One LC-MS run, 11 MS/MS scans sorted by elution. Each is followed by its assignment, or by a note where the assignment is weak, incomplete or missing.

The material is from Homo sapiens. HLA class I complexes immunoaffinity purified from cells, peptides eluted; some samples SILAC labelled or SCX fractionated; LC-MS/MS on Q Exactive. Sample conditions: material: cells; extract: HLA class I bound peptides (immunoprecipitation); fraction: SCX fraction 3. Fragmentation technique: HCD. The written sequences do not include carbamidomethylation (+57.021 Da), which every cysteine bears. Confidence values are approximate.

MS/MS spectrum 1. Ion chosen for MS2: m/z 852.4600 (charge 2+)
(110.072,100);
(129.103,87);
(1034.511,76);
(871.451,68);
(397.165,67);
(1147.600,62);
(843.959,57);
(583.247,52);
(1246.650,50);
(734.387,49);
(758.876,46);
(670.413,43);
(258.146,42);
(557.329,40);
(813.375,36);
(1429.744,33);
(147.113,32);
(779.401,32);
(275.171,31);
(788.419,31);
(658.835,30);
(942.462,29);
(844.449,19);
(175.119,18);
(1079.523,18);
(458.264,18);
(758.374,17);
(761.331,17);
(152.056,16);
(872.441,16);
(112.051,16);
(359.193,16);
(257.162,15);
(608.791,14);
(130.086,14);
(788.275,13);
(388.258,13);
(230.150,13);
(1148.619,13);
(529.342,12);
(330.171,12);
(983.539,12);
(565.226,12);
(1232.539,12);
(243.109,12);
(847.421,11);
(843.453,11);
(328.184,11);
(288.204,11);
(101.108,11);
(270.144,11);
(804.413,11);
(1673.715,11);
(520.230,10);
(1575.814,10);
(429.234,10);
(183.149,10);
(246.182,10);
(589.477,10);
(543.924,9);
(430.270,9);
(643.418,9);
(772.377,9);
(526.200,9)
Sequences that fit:
1. KTEVVIYHGMSALQK | 99%
Precursor error: -1.3 ppm
Residues whose order the peaks leave open: G9-A12
Fragment matches: 147.113 (y1+ +K); 275.171 (y2+ +Q); 388.258 (y3+ +L); 734.387 (y7+); 871.451 (y8+ +H); 1034.511 (y9+ +Y); 1147.600 (y10+ +I); 1246.650 (y11+ +V); 1575.814 (y14+ +TEV); 788.419 (y14++); 230.150 (b2+ +KT); 359.193 (b3+ +E); 458.264 (b4+ +V); 557.329 (b5+ +V); 670.413 (b6+ +I); 658.835 (b12++); 1429.744 (b13+ +L); 779.401 (b14++ +Q); 129.103 (y1-H2O+); 130.086 (y1-NH3+); 257.162 (y2-H2O+); 258.146 (y2-NH3+); 101.108 (a1+); 843.453 (parent-H2O++); 843.959 (parent-NH3++); 328.184 (int. EVV); 429.234 (int. TEVV); 110.072 (Imm-H)

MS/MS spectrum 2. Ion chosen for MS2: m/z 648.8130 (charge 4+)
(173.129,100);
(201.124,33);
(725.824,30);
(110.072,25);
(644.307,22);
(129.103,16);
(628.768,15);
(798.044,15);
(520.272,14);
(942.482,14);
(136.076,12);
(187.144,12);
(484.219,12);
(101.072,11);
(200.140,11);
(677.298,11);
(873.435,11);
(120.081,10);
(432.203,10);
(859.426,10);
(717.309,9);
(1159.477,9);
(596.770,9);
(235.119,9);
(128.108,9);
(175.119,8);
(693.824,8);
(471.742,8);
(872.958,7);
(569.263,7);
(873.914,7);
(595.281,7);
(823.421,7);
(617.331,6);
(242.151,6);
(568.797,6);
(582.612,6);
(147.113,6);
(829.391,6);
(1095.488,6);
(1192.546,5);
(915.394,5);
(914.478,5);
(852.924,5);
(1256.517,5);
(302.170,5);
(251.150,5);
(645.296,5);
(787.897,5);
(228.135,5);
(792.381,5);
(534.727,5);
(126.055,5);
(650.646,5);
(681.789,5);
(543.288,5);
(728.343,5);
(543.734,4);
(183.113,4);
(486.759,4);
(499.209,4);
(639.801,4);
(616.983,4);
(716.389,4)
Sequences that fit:
1. TVTIENHPHLPPPPM[+15.9949]CSVHPCR | 90%
Precursor error: +1.3 ppm
Residues whose order the peaks leave open: T1-V2, I4-L10, P14-M15, C16-V18, P20-C21
Fragment matches: 175.119 (y1+ +R); 432.203 (y3+ +PC); 569.263 (y4+ +H); 915.394 (y7+ +CSV); 1159.477 (y9+ +PM[+15.9949]); 628.768 (y10++ +P); 677.298 (y11++ +P); 725.824 (y12++ +P); 484.219 (y12+++); 798.044 (y20+++); 201.124 (b2+ +TV); 302.170 (b3+ +T); 1095.488 (y9-CH4SO+); 596.770 (y10-CH4SO++); 645.296 (y11-CH4SO++); 693.824 (y12-CH4SO++); 717.309 (y12-NH3++); 183.113 (b2-H2O+); 173.129 (a2+); 644.307 (parent-H2O++++); 235.119 (int. HP); 251.150 (int. HL); 110.072 (Imm-H)

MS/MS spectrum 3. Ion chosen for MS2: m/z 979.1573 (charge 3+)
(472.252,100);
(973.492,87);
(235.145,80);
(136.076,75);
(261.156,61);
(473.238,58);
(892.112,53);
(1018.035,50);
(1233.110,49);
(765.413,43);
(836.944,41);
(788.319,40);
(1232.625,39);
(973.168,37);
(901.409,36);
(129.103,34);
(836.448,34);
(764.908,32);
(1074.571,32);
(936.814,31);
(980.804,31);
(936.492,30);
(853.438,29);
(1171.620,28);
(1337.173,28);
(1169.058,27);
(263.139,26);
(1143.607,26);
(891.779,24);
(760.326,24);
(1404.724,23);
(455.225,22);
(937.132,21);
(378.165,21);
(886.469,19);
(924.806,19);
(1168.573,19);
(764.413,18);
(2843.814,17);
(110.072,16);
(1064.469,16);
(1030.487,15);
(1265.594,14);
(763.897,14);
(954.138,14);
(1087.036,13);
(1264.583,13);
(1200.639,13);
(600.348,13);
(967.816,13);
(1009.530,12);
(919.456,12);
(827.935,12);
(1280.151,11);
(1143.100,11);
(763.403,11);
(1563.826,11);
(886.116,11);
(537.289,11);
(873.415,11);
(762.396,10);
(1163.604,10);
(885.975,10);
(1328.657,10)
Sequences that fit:
1. YVDSEGHLYTVPIREQGN[+0.9840]IYKPNNK | 65%
2. YVDSEGHLYTVPIREQ[+0.9840]GNIYKPNNK | 35%
Too few site-determining ions to place the modification firmly.
Fragment matches (top candidate): 261.156 (y2+ +NK); 472.252 (y4+ +PN); 600.348 (y5+ +K); 763.403 (y6+ +Y); 836.448 (y14++); 885.975 (y15++ +V); 936.492 (y16++ +T); 1018.035 (y17++ +Y); 1074.571 (y18++ +L); 1143.100 (y19++ +H); 1171.620 (y20++ +G); 853.438 (y22+++ +SE); 1337.173 (y23++ +D); 891.779 (y23+++); 924.806 (y24+++ +V); 263.139 (b2+ +YV); 378.165 (b3+ +D); 788.319 (b7+); 901.409 (b8+ +L); 1064.469 (b9+ +Y); 1264.583 (b11+ +TV); 1030.487 (b18++); 1087.036 (b19++ +I); 1168.573 (b20++ +Y); 1232.625 (b21++ +K); 129.103 (y1-H2O+); 455.225 (y4-NH3+); 827.935 (y14-NH3++); 1009.530 (y17-NH3++); 1328.657 (y23-NH3++); 235.145 (a2+); 760.326 (a7+); 873.415 (a8+); 973.168 (parent-H2O+++); 973.492 (parent-NH3+++); 110.072 (Imm-H); 136.076 (Imm-Y); 836.944 (y14++ 13C); 886.469 (y15++ 13C); 892.112 (y23+++ 13C); 1143.607 (y19++ 13C); 1265.594 (b11+ 13C)

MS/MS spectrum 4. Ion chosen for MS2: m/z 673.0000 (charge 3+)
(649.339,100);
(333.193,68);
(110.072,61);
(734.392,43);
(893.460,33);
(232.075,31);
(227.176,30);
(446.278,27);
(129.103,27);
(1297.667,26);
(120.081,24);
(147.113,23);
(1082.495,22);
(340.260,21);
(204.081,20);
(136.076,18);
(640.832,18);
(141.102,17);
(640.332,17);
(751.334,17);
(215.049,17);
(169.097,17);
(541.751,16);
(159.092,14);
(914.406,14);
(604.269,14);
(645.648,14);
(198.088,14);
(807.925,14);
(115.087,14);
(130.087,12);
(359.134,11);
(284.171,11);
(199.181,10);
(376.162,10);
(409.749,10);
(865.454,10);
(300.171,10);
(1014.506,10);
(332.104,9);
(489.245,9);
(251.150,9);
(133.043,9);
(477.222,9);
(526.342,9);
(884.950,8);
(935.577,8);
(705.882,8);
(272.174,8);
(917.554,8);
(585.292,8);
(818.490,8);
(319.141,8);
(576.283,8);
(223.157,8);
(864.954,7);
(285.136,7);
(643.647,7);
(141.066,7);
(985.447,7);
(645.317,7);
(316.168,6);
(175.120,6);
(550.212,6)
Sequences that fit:
1. ACGNFGIPCELRVTSAHK | 90%
Precursor error: +5.6 ppm
Residues whose order the peaks leave open: A1-C2, P8-A16
Fragment matches: 147.113 (y1+ +K); 284.171 (y2+ +H); 1297.667 (y11+); 649.339 (y11++); 705.882 (y12++ +I); 734.392 (y13++ +G); 807.925 (y14++ +F); 864.954 (y15++ +N); 893.460 (y16++ +G); 232.075 (b2+ +AC); 550.212 (b5+ +GNF); 129.103 (y1-H2O+); 130.087 (y1-NH3+); 640.332 (y11-H2O++); 640.832 (y11-NH3++); 884.950 (y16-NH3++); 204.081 (a2+); 319.141 (int. GNF); 332.104 (int. CGN); 376.162 (int. GNFG); 110.072 (Imm-H); 120.081 (Imm-F); 133.043 (Imm-C(cam)); 865.454 (y15++ 13C)

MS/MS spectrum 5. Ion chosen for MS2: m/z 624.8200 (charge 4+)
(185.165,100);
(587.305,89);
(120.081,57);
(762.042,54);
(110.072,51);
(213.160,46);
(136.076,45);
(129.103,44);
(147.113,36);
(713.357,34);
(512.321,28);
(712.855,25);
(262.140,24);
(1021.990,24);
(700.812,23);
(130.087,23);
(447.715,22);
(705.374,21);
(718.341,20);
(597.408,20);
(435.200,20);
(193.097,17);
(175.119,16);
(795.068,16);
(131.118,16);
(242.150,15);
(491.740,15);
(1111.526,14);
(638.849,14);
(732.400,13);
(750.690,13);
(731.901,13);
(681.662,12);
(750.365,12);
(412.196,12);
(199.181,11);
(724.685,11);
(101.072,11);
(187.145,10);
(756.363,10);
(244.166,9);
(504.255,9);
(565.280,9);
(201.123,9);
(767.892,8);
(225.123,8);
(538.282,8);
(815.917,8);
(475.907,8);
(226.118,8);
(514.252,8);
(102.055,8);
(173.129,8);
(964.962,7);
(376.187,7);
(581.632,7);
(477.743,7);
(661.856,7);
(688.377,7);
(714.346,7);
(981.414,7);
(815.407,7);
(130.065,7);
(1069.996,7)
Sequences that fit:
1. IVLQNGAHEVFN[+0.9840]HREVNYIDK | 90%
2. IVLQNGAHEVFNHREVN[+0.9840]YIDK | 5%
Too few site-determining ions to place the modification firmly.
Precursor error: -1.9 ppm
Residues whose order the peaks leave open: L3-Q4, G6-E9, V10-N12, H13-N17, Y18-I19
Fragment matches (top candidate): 147.113 (y1+ +K); 262.140 (y2+ +D); 538.282 (y4+ +YI); 587.305 (y9++); 767.892 (y12++ +VFN[+0.9840]); 964.962 (y16++); 1021.990 (y17++ +N); 681.662 (y17+++); 762.042 (y19+++ +LQ); 795.068 (y20+++ +V); 213.160 (b2+ +IV); 129.103 (y1-H2O+); 130.087 (y1-NH3+); 185.165 (a2+); 242.150 (int. LQ); 376.187 (int. EVF); 101.072 (Imm-Q); 102.055 (Imm-E); 110.072 (Imm-H); 120.081 (Imm-F); 136.076 (Imm-Y)

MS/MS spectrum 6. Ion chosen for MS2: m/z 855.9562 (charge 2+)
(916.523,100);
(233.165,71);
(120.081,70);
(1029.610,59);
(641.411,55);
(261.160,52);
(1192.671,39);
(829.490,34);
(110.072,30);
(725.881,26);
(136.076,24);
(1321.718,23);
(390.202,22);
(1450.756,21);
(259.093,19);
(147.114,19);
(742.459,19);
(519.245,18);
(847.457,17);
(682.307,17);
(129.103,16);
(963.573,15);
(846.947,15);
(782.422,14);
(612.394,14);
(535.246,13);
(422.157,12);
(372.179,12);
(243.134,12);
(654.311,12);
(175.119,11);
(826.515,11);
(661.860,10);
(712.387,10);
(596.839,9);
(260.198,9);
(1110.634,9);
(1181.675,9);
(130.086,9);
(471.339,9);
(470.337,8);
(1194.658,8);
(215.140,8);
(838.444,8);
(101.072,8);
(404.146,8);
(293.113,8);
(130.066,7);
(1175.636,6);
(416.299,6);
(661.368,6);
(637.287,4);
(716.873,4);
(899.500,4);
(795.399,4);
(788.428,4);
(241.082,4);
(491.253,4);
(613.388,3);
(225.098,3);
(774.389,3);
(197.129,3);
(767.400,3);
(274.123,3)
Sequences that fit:
1. FLEEYLSSTPQRLK | 99%
Precursor error: -0.6 ppm
Residues whose order the peaks leave open: P10-Q11
Fragment matches: 147.114 (y1+ +K); 260.198 (y2+ +L); 416.299 (y3+ +R); 641.411 (y5+ +PQ); 742.459 (y6+ +T); 829.490 (y7+ +S); 916.523 (y8+ +S); 1029.610 (y9+ +L); 1192.671 (y10+ +Y); 596.839 (y10++); 1321.718 (y11+ +E); 1450.756 (y12+ +E); 725.881 (y12++); 782.422 (y13++ +L); 261.160 (b2+ +FL); 390.202 (b3+ +E); 519.245 (b4+ +E); 682.307 (b5+ +Y); 795.399 (b6+ +L); 129.103 (y1-H2O+); 130.086 (y1-NH3+); 899.500 (y8-NH3+); 1175.636 (y10-NH3+); 716.873 (y12-H2O++); 774.389 (b13-NH3++); 233.165 (a2+); 491.253 (a4+); 654.311 (a5+); 767.400 (a6+); 846.947 (parent-H2O++); 215.140 (int. LE-CO); 241.082 (int. EE-H2O); 243.134 (int. LE); 259.093 (int. EE); 293.113 (int. EY); 372.179 (int. LEE); 404.146 (int. EEY-H2O); 422.157 (int. EEY); 101.072 (Imm-Q); 120.081 (Imm-F); 136.076 (Imm-Y)

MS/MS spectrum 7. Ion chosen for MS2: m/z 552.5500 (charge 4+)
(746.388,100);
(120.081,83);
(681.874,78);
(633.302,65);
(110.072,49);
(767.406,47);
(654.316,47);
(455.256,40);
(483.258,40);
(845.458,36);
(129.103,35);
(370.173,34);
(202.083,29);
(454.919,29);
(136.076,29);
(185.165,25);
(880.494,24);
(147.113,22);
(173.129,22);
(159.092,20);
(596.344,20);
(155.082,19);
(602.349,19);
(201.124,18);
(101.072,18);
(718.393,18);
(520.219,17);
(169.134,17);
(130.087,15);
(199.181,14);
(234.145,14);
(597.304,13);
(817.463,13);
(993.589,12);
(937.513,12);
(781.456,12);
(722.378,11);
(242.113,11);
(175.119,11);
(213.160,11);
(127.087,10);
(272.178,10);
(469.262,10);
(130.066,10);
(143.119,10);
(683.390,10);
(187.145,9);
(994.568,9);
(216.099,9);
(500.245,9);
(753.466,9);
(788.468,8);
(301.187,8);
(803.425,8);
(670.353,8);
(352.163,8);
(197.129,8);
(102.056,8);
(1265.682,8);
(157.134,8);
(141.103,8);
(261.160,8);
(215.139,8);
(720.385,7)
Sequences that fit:
1. M[+15.9949]RSELLVPGSQLILGPHESK | 99%
Precursor error: -3.2 ppm
Residues whose order the peaks leave open: M1-E4, G9-L12, H17-E18
Fragment matches: 147.113 (y1+ +K); 234.145 (y2+ +S); 500.245 (y4+ +HE); 597.304 (y5+ +P); 654.316 (y6+ +G); 767.406 (y7+ +L); 880.494 (y8+ +I); 1265.682 (y12+); 681.874 (y13++ +P); 454.919 (y13+++); 520.219 (b4+); 633.302 (b5+ +L); 746.388 (b6+ +L); 845.458 (b7+ +V); 129.103 (y1-H2O+); 130.087 (y1-NH3+); 242.113 (y4-NH3++); 781.456 (b7-CH4SO+); 718.393 (a6+); 817.463 (a7+); 127.087 (int. PG-CO); 155.082 (int. PG); 169.134 (int. VP-CO); 185.165 (int. LV-CO); 197.129 (int. VP); 213.160 (int. LV); 216.099 (int. SQ); 370.173 (int. PGSQ); 483.258 (int. PGSQL); 596.344 (int. PGSQLI); 101.072 (Imm-Q); 102.056 (Imm-E); 110.072 (Imm-H); 455.256 (y13+++ 13C)

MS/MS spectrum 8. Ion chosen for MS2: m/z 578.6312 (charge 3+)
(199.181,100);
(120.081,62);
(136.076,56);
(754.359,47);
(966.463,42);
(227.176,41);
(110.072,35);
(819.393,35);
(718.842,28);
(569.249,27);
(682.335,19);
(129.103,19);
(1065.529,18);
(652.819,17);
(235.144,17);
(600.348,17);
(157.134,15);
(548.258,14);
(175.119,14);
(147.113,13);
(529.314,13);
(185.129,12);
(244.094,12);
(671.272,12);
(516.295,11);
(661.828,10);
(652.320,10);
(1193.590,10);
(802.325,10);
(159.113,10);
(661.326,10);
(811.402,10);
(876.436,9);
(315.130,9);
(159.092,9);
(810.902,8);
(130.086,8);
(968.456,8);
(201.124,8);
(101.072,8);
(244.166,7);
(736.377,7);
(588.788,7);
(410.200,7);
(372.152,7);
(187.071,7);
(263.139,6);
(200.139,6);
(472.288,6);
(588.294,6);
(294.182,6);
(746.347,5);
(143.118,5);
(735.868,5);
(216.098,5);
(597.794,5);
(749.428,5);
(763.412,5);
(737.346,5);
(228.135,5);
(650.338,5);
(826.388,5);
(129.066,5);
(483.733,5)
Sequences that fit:
1. LLAN[+0.9840]QQVFHISCFR | 80%
2. LLANQ[+0.9840]QVFHISCFR | 15%
3. LLANQQ[+0.9840]VFHISCFR | 5%
Too few site-determining ions to place the modification firmly.
Fragment matches (top candidate): 175.119 (y1+ +R); 569.249 (y4+ +SCF); 682.335 (y5+ +I); 819.393 (y6+ +H); 410.200 (y6++); 966.463 (y7+ +F); 483.733 (y7++); 1065.529 (y8+ +V); 1193.590 (y9+ +Q); 661.326 (y10++ +Q); 718.842 (y11++ +N[+0.9840]); 754.359 (y12++ +A); 810.902 (y13++ +L); 227.176 (b2+ +LL); 588.294 (y9-H2O++); 588.788 (y9-NH3++); 652.819 (y10-NH3++); 199.181 (a2+); 157.134 (int. LA-CO); 185.129 (int. LA); 187.071 (int. AN[+0.9840]); 200.139 (int. QV-CO); 201.124 (int. IS); 216.098 (int. N[+0.9840]Q-CO); 228.135 (int. QV); 244.094 (int. N[+0.9840]Q); 315.130 (int. AN[+0.9840]Q); 372.152 (int. N[+0.9840]QQ); 101.072 (Imm-Q); 110.072 (Imm-H); 120.081 (Imm-F); 661.828 (y10++ 13C); 811.402 (y13++ 13C)

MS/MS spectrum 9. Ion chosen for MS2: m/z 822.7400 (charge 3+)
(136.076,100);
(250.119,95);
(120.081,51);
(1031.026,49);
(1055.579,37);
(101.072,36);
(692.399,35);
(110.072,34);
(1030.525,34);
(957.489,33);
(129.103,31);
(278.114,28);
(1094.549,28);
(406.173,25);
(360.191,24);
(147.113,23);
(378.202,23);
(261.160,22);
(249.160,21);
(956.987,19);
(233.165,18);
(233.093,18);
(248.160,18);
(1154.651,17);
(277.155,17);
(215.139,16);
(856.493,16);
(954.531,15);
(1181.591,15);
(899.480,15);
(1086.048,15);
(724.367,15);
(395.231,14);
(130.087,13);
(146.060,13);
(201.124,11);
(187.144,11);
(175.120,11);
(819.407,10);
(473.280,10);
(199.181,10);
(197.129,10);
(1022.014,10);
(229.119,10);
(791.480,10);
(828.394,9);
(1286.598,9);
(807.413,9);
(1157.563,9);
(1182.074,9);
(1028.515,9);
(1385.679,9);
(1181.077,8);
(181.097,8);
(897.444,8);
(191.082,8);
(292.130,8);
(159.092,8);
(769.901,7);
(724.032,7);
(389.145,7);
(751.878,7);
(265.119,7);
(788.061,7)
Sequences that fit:
1. NYQFDFLRPQHSLFNYFTK as its M+1 isotope | 90%
Residues whose order the peaks leave open: N1-Y2, F6-P9, Q10-L13, N15-Y16
Fragment matches: 147.113 (y1+ +K); 248.160 (y2+ +T); 395.231 (y3+ +F); 819.407 (y6+ +FNY); 899.480 (y14++); 956.987 (y15++ +D); 1030.525 (y16++ +F); 1094.549 (y17++ +Q); 278.114 (b2+ +NY); 406.173 (b3+ +Q); 1181.591 (b9+); 897.444 (b14++); 129.103 (y1-H2O+); 130.087 (y1-NH3+); 378.202 (y3-NH3+); 1022.014 (y16-NH3++); 1086.048 (y17-NH3++); 389.145 (b3-NH3+); 250.119 (a2+); 201.124 (int. SL); 233.165 (int. FL-CO); 261.160 (int. FL); 292.130 (int. YQ); 101.072 (Imm-Q); 110.072 (Imm-H); 120.081 (Imm-F); 136.076 (Imm-Y); 957.489 (y15++ 13C); 1031.026 (y16++ 13C)

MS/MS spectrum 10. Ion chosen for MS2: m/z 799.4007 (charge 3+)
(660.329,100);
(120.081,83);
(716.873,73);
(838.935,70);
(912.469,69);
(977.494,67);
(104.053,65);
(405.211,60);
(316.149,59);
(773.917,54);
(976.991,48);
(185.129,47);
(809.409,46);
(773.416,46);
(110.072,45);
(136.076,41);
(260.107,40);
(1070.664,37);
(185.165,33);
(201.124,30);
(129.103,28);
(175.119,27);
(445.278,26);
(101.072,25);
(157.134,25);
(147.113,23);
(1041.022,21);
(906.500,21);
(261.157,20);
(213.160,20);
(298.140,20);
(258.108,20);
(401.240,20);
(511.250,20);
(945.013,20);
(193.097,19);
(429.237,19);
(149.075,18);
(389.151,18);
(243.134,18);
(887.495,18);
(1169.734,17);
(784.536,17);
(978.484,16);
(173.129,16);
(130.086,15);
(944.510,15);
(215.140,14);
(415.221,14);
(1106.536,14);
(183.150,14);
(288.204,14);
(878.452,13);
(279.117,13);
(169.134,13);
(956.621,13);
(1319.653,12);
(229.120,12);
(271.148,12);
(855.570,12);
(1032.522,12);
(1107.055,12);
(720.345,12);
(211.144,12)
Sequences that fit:
1. LAMQEFMILPVGAAN[+0.9840]FREAMR | 99%
Precursor error: -2.0 ppm
Residues whose order the peaks leave open: L1-A2, P10-N15, F16-M20
Fragment matches: 175.119 (y1+ +R); 809.409 (y6+); 405.211 (y6++); 1319.653 (y12+); 660.329 (y12++); 716.873 (y13++ +L); 773.416 (y14++ +I); 838.935 (y15++ +M); 912.469 (y16++ +F); 976.991 (y17++ +E); 1041.022 (y18++ +Q); 1106.536 (y19++ +M); 185.129 (b2+ +LA); 720.345 (b6+); 157.134 (a2+); 183.150 (int. LP-CO); 211.144 (int. LP); 258.108 (int. QE); 260.107 (int. MQ); 279.117 (int. FM); 389.151 (int. MQE); 511.250 (int. PVGAAN[+0.9840]); 101.072 (Imm-Q); 104.053 (Imm-M); 120.081 (Imm-F); 773.917 (y14++ 13C); 977.494 (y17++ 13C)

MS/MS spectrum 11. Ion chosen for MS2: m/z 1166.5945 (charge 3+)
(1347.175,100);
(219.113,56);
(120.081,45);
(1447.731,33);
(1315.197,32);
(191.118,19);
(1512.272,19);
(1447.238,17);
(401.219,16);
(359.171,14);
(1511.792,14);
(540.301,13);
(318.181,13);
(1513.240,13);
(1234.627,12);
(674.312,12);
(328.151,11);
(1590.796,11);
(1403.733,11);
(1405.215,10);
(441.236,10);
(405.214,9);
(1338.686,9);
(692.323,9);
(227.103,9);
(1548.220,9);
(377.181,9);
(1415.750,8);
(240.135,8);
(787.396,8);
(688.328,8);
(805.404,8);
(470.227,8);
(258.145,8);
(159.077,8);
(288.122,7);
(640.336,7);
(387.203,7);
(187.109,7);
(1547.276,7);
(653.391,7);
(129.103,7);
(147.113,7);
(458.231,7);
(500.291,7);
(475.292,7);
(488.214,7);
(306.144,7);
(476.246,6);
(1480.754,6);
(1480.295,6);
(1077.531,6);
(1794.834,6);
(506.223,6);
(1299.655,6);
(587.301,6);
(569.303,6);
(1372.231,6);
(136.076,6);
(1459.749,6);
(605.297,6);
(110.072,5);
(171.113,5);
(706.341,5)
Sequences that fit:
1. FAVSAESLPETLVIFVADMSRPWTVM[+15.9949]ESLQK | 80%
2. FAVSAESLPETLVIFVADM[+15.9949]SRPWTVMESLQK | 10%
Too few site-determining ions to place the modification firmly.
Fragment matches (top candidate): 147.113 (y1+ +K); 475.292 (y4+ +SLQ); 1234.627 (y10+); 1794.834 (y15+); 1077.531 (y18++ +IFV); 1347.175 (y23++); 1403.733 (y24++ +L); 1447.238 (y25++ +S); 1511.792 (y26++ +E); 1547.276 (y27++ +A); 1590.796 (y28++ +S); 219.113 (b2+ +FA); 318.181 (b3+ +V); 405.214 (b4+ +S); 476.246 (b5+ +A); 605.297 (b6+ +E); 692.323 (b7+ +S); 805.404 (b8+ +L); 1447.731 (b26++); 1512.272 (b27++ +E); 129.103 (y1-H2O+); 258.145 (y2-NH3+); 587.301 (y5-NH3+); 1459.749 (y12-H2O+); 1315.197 (y23-CH4SO++); 1338.686 (y23-NH3++); 387.203 (b4-H2O+); 674.312 (b7-H2O+); 787.396 (b8-H2O+); 191.118 (a2+); 159.077 (int. SA); 171.113 (int. AV); 187.109 (int. VS); 227.103 (int. PE); 288.122 (int. SAE); 328.151 (int. PET); 441.236 (int. LPET); 540.301 (int. PETLV); 653.391 (int. PETLVI); 120.081 (Imm-F)